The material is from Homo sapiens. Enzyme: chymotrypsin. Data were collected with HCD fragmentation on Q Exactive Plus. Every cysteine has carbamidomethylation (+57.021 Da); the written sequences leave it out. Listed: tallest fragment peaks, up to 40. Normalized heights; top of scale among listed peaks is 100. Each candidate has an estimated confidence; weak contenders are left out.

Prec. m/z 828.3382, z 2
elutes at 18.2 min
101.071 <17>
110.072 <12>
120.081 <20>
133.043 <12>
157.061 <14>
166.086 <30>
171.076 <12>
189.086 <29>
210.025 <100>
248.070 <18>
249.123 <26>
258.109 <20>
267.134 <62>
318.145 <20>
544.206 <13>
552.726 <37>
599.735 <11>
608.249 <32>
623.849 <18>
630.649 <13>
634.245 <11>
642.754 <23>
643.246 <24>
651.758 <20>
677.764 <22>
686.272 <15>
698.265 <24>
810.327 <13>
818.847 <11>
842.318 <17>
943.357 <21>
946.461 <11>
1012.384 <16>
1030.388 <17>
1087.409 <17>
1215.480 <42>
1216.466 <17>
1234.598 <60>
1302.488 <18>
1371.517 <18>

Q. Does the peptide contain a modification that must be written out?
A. No.

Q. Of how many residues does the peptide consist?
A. Number of residues: 16.

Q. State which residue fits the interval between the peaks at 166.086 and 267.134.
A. The gap comes to 101.048. The residue that fits is threonine (T), residue mass 101.048.

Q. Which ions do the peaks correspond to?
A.
mz,ion
267.13,y2
1215.48,b12
608.25,b12^2+
166.09,y1
189.09,int(ST)
249.12,y2-H2O
698.27,b6
643.25,b13-NH3^2+
642.75,b13-H2O^2+
943.36,b9
120.08,imm F
651.76,b13^2+
1371.52,b14-H2O
1302.49,b13
248.07,b2
1030.39,b10
1087.41,b11
101.07,imm Q
842.32,b8
1012.38,b10-H2O
686.27,b14-H2O^2+
544.21,b11^2+
133.04,a1
171.08,int(ST-H2O)
110.07,imm H
599.74,b12-NH3^2+

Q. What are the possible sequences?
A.
#1 CSQGQHGSTSGQSSTF (99%)